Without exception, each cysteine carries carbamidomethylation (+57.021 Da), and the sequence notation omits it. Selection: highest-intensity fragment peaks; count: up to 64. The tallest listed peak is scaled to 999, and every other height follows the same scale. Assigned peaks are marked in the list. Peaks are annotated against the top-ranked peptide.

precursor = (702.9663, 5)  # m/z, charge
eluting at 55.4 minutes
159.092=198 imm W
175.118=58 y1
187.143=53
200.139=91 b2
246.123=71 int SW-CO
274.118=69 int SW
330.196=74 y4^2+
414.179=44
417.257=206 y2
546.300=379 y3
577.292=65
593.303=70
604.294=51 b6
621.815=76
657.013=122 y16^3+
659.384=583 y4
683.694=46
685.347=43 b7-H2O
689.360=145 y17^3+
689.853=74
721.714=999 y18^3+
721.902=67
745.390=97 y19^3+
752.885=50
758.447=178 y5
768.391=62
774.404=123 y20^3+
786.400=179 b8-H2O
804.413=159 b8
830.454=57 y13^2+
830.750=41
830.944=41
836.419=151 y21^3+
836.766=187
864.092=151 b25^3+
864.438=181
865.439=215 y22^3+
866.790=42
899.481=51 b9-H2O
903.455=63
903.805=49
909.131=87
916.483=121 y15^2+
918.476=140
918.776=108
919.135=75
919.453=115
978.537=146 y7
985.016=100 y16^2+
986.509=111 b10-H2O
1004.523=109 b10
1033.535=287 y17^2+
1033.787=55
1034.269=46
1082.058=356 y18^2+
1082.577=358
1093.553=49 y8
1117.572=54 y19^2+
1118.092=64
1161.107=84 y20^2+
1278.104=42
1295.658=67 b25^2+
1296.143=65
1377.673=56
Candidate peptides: {"AKTESSVTLSWSAPPHGDRPVTIDGYVLEK(+114.04)R": "99%"}
Modifications: a diglycine remnant of ubiquitin on K30; Molecular formula: C154H244N44O50; Precursor mass error: +1.4 ppm; Backbone bonds with an ion: 20 of 30; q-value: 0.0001; Source protein: Obscurin (Obscn, A2AAJ9); Protein positions: 521-551

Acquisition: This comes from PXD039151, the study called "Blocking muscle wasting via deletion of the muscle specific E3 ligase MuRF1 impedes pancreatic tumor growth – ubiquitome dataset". The sample was obtained from Mus musculus. Experimental condition: material: tibialis anterior muscle (pooled); extract: diGly (K-ε-GG) ubiquitin remnant peptide enrichment. Protein digestion was performed with trypsin. Measured on Orbitrap Fusion Lumos (HCD).